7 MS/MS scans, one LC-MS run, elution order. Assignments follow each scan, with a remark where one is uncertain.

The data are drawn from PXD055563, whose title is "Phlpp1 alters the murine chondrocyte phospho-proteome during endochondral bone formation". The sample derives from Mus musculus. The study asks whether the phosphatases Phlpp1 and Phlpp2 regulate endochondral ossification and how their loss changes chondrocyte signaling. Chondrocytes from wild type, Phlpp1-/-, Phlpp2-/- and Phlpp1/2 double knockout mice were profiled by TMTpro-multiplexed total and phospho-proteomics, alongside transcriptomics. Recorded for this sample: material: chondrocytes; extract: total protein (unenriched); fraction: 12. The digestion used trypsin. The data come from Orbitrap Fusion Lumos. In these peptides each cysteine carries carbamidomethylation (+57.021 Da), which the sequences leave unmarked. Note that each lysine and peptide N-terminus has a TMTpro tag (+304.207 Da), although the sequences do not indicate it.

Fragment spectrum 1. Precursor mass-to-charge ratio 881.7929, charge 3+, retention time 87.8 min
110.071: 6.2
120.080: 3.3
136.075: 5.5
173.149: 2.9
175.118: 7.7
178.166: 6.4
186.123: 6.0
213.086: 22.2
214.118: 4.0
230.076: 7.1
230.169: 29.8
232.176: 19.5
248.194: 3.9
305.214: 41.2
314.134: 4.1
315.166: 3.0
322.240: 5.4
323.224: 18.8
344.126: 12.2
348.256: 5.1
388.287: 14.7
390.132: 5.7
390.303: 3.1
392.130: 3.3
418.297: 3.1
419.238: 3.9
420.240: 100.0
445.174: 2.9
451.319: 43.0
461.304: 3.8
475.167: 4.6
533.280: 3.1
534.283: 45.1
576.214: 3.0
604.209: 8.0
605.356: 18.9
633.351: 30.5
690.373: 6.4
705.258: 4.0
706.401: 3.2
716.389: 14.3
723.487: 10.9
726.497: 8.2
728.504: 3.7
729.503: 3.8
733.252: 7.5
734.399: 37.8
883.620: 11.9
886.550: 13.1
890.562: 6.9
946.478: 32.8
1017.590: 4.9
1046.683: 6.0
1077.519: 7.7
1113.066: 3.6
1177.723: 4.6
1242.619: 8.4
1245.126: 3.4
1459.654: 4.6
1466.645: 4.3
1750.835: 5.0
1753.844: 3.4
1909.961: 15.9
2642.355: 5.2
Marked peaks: 136.075 imm Y; 186.123 int(NV-CO); 213.086 int(PD); 214.118 int(NV); 305.214 cleaved tag; 314.134 int(TPD); 315.166 int(NVT); 344.126 int(PDM); 390.132 int(MEE); 392.130 int(MME); 420.240 b1+; 445.174 int(TPDM); 451.319 y1+; 475.167 int(PDMM); 534.283 b2+; 604.209 int(PDMME); 605.356 a3+; 633.351 b3+; 706.401 a4+; 716.389 b4-H2O+; 733.252 int(PDMMEE); 734.399 b4+; 883.620 y2+; 946.478 b6+; 1046.683 y3+; 1077.519 b7+; 1177.723 y4+; 1466.645 b10+; 1909.961 y10+
Rank 1: N(+0.98)NVTPDMMEEMYKK, probability 0.95
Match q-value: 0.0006
Order taken from the database: P5-D6, M8-E10

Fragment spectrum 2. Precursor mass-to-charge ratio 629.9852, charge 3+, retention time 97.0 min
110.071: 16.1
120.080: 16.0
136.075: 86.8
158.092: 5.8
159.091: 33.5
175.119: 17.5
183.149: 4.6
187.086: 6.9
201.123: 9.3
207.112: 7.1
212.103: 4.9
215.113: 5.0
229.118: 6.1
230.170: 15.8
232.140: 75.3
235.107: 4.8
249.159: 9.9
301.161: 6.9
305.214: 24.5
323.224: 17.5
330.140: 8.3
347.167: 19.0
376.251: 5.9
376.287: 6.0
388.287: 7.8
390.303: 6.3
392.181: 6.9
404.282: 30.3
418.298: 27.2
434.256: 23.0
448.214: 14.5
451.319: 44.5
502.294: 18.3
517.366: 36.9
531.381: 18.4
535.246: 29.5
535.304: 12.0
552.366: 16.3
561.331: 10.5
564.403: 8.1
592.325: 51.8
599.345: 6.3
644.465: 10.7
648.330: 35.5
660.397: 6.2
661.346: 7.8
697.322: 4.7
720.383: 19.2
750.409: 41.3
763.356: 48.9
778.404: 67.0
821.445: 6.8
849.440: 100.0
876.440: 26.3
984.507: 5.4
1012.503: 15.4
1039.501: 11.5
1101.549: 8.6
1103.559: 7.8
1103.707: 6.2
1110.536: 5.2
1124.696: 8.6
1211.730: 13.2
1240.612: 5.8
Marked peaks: 136.075 imm Y; 158.092 y1-NH3+; 159.091 imm W; 175.119 y1+; 201.123 int(LS); 207.112 int(AY-CO); 215.113 y2-NH3+; 229.118 int(LD); 232.140 y2+; 235.107 int(AY); 305.214 cleaved tag; 330.140 y3-NH3+; 347.167 y3+; 392.181 int(YLD); 434.256 b1+; 448.214 y4+; 535.246 y5+; 535.304 b2+; 592.325 b3+; 648.330 y6+; 750.409 a4+; 763.356 y7+; 778.404 b4+; 821.445 a5+; 849.440 b5+; 876.440 y8+; 984.507 a6+; 1012.503 b6+; 1039.501 y9+; 1110.536 y10+; 1240.612 b8+
Rank 1: ETGWAYLDLSTN(+0.98)GR, probability 0.99
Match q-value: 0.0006
Order taken from the database: none

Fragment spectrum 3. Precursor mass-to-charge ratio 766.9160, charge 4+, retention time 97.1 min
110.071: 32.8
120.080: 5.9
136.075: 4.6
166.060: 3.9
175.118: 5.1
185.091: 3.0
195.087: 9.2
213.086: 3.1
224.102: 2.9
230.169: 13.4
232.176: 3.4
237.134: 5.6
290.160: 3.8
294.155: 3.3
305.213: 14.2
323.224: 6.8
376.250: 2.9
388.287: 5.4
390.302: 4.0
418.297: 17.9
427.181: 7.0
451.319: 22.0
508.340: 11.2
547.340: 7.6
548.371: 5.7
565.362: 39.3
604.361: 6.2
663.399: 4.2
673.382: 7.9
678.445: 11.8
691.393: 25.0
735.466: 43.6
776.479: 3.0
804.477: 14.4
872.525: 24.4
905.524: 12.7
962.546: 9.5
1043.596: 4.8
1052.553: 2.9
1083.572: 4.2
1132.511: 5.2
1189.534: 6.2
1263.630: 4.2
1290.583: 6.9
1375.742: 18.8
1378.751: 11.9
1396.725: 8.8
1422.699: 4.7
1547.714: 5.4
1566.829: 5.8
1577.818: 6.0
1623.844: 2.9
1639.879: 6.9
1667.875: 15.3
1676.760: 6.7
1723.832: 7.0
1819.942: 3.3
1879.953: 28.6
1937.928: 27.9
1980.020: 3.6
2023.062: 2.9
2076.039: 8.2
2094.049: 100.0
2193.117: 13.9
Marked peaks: 110.071 imm H; 185.091 int(PS); 195.087 int(HG); 213.086 int(PD); 237.134 int(VH); 294.155 int(VHG); 305.213 cleaved tag; 390.302 a1+; 418.297 b1+; 427.181 int(PDVD); 451.319 y1+; 508.340 y2+; 547.340 b2+; 565.362 y3+; 604.361 b3+; 663.399 a4+; 673.382 b4-H2O+; 678.445 y4+; 691.393 b4+; 735.466 y5+; 776.479 a5+; 804.477 b5+; 872.525 y6+; 905.524 b6+; 962.546 b7+; 1396.725 b11+; 1566.829 b13+; 1639.879 a14+; 1667.875 b14+; 1819.942 y15+; 1879.953 b16+; 2076.039 b18-H2O+; 2094.049 b18+; 2193.117 b19+
Rank 1: IEGSITGPSVEIGTPDVDVHGLGGK with a sodium ion in place of a proton (+21.982 Da); the site is not settled, probability 0.90

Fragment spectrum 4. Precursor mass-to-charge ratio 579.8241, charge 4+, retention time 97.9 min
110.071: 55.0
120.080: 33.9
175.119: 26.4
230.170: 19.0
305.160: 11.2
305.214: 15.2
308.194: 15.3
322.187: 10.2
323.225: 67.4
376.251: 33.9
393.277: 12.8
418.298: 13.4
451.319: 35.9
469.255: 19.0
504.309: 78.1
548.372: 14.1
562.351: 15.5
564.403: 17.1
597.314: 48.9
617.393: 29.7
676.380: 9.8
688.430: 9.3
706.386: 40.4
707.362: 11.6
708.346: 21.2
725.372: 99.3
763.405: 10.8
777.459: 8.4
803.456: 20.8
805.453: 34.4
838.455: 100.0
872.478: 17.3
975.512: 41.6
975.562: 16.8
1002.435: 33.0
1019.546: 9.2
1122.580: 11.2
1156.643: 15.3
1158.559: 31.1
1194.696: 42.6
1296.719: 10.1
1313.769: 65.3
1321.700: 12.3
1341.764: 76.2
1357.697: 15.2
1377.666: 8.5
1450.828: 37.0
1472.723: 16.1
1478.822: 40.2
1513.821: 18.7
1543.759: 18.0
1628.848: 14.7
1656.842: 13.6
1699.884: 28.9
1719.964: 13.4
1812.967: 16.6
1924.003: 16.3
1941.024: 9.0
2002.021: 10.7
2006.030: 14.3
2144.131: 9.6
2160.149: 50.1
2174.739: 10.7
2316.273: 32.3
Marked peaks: none
Rank 1: none found

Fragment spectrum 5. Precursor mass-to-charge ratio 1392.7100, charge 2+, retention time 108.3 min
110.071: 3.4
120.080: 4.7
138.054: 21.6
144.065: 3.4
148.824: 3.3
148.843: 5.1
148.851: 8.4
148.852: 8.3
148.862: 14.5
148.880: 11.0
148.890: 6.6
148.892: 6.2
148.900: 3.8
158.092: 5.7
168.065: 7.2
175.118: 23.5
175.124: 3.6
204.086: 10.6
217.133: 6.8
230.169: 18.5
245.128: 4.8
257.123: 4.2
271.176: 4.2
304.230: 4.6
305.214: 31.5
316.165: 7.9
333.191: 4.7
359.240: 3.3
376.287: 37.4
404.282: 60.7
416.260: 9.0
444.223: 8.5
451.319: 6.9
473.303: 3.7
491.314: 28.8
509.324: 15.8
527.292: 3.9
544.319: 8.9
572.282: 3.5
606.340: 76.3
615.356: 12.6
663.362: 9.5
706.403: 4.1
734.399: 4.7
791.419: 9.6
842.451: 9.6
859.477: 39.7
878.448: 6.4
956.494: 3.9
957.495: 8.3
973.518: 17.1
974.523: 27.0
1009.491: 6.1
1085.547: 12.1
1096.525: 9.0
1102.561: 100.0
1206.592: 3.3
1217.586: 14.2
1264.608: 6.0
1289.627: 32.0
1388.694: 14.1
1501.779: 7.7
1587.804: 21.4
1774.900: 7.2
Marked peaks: 120.080 imm F; 158.092 y1-NH3+; 175.118 y1+; 217.133 int(PF-CO); 245.128 int(PF); 257.123 int(AQG); 271.176 y2-NH3+; 305.214 cleaved tag; 316.165 int(PFA); 359.240 y3+; 376.287 a1+; 404.282 b1+; 416.260 y4+; 444.223 int(PFAQ); 473.303 b2-H2O+; 491.314 b2+; 527.292 y5-NH3+; 544.319 y5+; 572.282 int(PFAQGA); 606.340 b3+; 615.356 y6+; 663.362 b4+; 706.403 a5+; 734.399 b5+; 791.419 b6+; 842.451 y8-NH3+; 859.477 y8+; 878.448 b7+; 956.494 y9-NH3+; 957.495 y9-NH3+ isotope; 973.518 y9+; 974.523 y9+ isotope; 1009.491 b8+; 1096.525 b9+; 1102.561 y10+; 1217.586 y11+; 1264.608 b11-H2O+; 1587.804 y15+
Rank 1: VSN(+0.98)GAGSMSVSLVADENPFAQGALR isolated at M+2, probability 0.90
Order taken from the database: S11-A14, P18-F19, A23-L24

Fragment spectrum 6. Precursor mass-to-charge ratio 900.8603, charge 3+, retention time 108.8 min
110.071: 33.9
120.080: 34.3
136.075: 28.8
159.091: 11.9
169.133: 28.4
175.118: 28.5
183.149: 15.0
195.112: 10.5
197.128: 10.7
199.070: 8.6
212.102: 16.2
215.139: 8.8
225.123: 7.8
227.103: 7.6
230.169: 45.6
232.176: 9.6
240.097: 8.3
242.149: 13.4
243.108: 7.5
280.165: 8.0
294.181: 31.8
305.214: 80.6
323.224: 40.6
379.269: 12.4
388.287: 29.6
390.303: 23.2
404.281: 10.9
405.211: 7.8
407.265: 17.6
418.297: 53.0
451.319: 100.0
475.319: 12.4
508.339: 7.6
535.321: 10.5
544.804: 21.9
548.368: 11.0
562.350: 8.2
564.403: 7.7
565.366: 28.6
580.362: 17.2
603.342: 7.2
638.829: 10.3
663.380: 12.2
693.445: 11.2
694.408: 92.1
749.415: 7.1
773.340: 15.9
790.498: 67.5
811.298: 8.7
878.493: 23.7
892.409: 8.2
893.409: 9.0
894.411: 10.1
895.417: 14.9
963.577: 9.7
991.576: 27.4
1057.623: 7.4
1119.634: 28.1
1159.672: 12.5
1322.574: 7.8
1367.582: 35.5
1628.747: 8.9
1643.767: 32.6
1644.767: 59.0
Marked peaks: 120.080 imm F; 294.181 int(PPV); 305.214 cleaved tag; 390.303 a1+; 407.265 int(PPVI); 418.297 b1+; 451.319 y1+; 535.321 int(PPVIQ); 562.350 y2-H2O+; 565.366 b2+; 580.362 y2+; 663.380 int(PPVIQQ); 693.445 y3+; 694.408 b3+; 790.498 y4+; 878.493 b5+; 963.577 a6+; 991.576 b6+; 1119.634 b7+
Rank 1: LFEPSLQPPVIQQQPLEK isolated at M+1, probability 0.99
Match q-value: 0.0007
Order taken from the database: P4-S5, P8-Q14

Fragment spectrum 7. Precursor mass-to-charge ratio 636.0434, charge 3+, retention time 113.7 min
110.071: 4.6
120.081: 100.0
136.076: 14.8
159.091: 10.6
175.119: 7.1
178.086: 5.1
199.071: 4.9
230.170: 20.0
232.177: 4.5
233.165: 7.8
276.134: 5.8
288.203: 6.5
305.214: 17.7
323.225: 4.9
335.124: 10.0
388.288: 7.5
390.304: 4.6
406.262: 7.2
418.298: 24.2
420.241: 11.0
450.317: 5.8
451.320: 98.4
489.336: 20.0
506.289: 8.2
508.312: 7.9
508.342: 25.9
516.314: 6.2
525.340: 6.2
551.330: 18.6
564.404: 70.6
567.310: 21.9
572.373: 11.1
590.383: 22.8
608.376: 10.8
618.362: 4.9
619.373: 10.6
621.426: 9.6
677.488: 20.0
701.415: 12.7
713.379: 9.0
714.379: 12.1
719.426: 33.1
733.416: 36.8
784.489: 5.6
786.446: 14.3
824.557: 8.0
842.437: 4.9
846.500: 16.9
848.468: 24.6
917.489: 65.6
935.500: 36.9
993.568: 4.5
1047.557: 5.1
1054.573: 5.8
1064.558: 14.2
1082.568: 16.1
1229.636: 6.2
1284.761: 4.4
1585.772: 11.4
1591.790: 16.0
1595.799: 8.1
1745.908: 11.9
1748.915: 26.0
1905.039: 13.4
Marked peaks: 120.081 imm F; 305.214 cleaved tag; 390.304 a1+; 418.298 b1+; 451.320 y1+; 489.336 b2+; 564.404 y2+; 572.373 b3-H2O+; 590.383 b3+; 677.488 y3+; 701.415 b4-H2O+; 719.426 b4+; 824.557 y4+; 848.468 b5+; 917.489 b6-H2O+; 935.500 b6+; 1054.573 a7+; 1064.558 b7-H2O+; 1082.568 b7+; 1229.636 b8+
Rank 1: IATEESFFILK, probability 0.99
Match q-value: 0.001
Order taken from the database: none